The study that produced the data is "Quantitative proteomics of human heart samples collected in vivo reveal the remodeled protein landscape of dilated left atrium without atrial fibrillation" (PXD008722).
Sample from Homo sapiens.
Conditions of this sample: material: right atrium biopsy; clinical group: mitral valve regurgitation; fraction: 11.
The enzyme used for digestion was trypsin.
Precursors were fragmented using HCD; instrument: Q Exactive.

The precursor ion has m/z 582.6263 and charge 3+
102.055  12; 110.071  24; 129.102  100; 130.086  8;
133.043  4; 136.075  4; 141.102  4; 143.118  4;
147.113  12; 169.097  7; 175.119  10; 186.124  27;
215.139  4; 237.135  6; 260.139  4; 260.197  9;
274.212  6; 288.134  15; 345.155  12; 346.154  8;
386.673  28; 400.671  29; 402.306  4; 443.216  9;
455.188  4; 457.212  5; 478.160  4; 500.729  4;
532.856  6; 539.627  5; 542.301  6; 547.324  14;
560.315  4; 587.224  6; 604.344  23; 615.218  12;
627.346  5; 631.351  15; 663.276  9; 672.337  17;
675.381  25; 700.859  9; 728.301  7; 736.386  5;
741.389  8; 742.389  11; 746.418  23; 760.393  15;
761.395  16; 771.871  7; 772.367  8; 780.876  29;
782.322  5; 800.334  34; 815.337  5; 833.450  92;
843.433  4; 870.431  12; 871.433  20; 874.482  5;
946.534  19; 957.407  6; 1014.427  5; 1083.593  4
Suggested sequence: GKC[Carbamidomethyl]TTDHISAAGPW[Trp->Kynurenin]LK
Estimated probability: 90%
Modifications: carbamidomethylation on C3 and oxidation to kynurenine on W14; Elemental formula: C75H120N22O24S; Theoretical neutral mass: 1744.8567 Da; Mass error: +0.2 ppm; Explained intensity: 68%; Bonds covered: 11 of 15; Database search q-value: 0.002; Protein match: Aconitate hydratase, mitochondrial (ACO2, Q99798); Residues: 590-605; Precursor neutral mass: 1744.857 Da
What each peak is:
| m/z | ion |
|---|---|
| 129.10 | y1-H2O |
| 833.45 | y8 |
| 800.33 | b7 |
| 780.88 | y14++ |
| 400.67 | b7++ |
| 186.12 | b2 |
| 675.38 | y6 |
| 110.07 | imm(H) |
| 604.34 | y5 |
| 746.42 | y7 |
| 946.53 | y9 |
| 288.13 | internal PW[Trp->Kynurenin] |
| 547.32 | y4 |
| 345.16 | internal GPW[Trp->Kynurenin] |
| 147.11 | y1 |
| 663.28 | b6 |
| 700.86 | y13++ |
| 260.20 | y2 |
| 346.15 | b3 |
| 772.37 | y14-NH3++ |
| 130.09 | y1-NH3 |
| 169.10 | b2-NH3 |
| 771.87 | y14-H2O++ |
| 542.30 | y10++ |
| 782.32 | b7-H2O |
| 457.21 | b8++ |
| 260.14 | internal PW[Trp->Kynurenin]-CO |
| 1083.59 | y10 |
| 133.04 | imm(C(cam)) |
| 455.19 | internal TTDH |
| 478.16 | internal C[Carbamidomethyl]TTD |
| 500.73 | b9++ |